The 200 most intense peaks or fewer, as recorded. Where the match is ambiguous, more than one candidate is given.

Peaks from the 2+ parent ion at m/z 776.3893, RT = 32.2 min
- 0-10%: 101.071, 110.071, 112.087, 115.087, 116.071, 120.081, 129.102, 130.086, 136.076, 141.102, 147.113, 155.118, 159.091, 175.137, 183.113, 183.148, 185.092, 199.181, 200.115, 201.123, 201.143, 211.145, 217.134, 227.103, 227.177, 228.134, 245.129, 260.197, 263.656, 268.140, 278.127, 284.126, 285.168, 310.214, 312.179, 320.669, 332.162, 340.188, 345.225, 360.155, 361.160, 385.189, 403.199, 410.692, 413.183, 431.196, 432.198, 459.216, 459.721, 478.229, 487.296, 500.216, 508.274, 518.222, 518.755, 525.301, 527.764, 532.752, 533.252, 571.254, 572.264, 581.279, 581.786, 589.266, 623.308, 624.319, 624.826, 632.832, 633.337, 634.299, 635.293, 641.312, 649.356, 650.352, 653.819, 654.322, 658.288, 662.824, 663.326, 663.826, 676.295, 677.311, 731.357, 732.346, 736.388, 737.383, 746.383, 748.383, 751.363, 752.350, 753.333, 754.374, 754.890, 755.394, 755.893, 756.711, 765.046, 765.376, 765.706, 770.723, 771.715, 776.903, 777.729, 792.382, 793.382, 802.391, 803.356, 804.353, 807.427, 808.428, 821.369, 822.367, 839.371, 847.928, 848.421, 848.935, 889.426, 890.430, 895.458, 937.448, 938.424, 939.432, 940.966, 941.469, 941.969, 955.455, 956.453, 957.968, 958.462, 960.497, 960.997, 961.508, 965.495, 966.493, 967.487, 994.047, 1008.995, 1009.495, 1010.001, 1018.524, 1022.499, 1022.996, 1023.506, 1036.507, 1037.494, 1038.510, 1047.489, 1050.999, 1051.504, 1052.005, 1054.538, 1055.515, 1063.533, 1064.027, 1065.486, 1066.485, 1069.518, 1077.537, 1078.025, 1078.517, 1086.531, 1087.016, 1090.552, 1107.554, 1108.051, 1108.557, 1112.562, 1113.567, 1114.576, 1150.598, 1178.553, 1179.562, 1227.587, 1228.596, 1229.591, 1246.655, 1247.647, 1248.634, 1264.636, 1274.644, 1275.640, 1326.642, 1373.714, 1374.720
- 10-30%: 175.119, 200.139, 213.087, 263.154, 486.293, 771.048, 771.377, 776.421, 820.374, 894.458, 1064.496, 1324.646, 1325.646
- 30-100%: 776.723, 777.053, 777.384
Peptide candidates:
1. NIPDFASASYPEIK (0.99)
Calculated monoisotopic mass: 1550.7617 Da; Mass error: +1.5 ppm; Explained intensity: 25%; Cleavages seen: 11 of 13; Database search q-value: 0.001; Taxon: Akkermansia muciniphila; Precursor neutral mass: 1550.764 Da; Order taken from the database: N1-I2, P11-E12
Marked peaks: y(1) = 147.11 | y(2) = 260.20 | y(4) = 486.29 | y(5) = 649.36 | y(6) = 736.39 | y(7) = 807.43 | y(8) = 894.46 | y(9) = 965.50 | y(10) = 1112.56 | y(11) = 1227.59 | y(12) = 1324.65 | y(12)^2 = 662.82 | b(2) = 228.13 | y(1)-H2O = 129.10 | y(1)-NH3 = 130.09 | y(12)-H2O^2 = 653.82 | a(2) = 200.14 | internal PEI = 340.19 | internal PDF = 360.16 | internal PDFA = 431.20 | internal PDFAS = 518.22 | internal PDFASA = 589.27 | imm(F) = 120.08 | imm(Y) = 136.08 | a(2) M+1 = 201.14 | internal PDF M+1 = 361.16 | internal PDFA M+1 = 432.20 | y(4) M+1 = 487.30 | y(12)-H2O^2 M+1 = 654.32 | y(12)^2 M+1 = 663.33 | y(12)^2 M+2 = 663.83 | y(7) M+1 = 808.43 | y(8) M+1 = 895.46 | y(9) M+1 = 966.49 | y(10) M+1 = 1113.57 | y(10) M+2 = 1114.58 | y(11) M+1 = 1228.60 | y(11) M+2 = 1229.59 | y(12) M+1 = 1325.65 | y(12) M+2 = 1326.64

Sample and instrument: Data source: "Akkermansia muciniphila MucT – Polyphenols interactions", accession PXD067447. The sample derives from Akkermansia muciniphila ATCC BAA-835. Sample conditions: strain: MucT (ATCC BAA-835); material: cells; medium: basal medium; treatment: vehicle control; time: 21 h. Protein cleavage by trypsin. Mass spectrometer Orbitrap Exploris 480, fragmentation HCD.